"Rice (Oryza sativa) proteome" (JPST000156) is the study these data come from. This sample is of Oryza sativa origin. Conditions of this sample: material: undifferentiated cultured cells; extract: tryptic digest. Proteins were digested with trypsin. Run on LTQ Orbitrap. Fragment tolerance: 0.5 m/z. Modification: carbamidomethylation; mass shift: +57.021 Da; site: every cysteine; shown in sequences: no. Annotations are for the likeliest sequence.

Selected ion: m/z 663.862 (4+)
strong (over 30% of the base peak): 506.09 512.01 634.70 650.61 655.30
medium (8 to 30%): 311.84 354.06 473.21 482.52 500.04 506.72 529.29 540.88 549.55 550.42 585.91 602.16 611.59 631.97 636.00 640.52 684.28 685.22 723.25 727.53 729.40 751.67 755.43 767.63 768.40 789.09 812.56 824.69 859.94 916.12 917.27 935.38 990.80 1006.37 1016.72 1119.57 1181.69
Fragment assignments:
b5^2	311.84
y5	473.21
b13^3	512.01
y6	602.16
y7-H2O or y13-H2O^2	655.30
b6	723.25
b19^3	727.53
b13^2	767.63
b22^3	812.56
y16^2 or b15^2	859.94
y17^2	916.12
y9 or b8	935.38
b17^2	990.80
y10	1006.37
y11	1119.57
Peptide matches:
  RIQHSTVLYLNHAIADFAEALAAK - 99%
Modifications: none
Calculated mass: 2651.4184 Da
Bond coverage: 9 of 23
Neutral mass: 2651.419 Da
Residues whose order the peaks leave open: R1-S5, L8-A13, A15-F17, A20-A22, A23-K24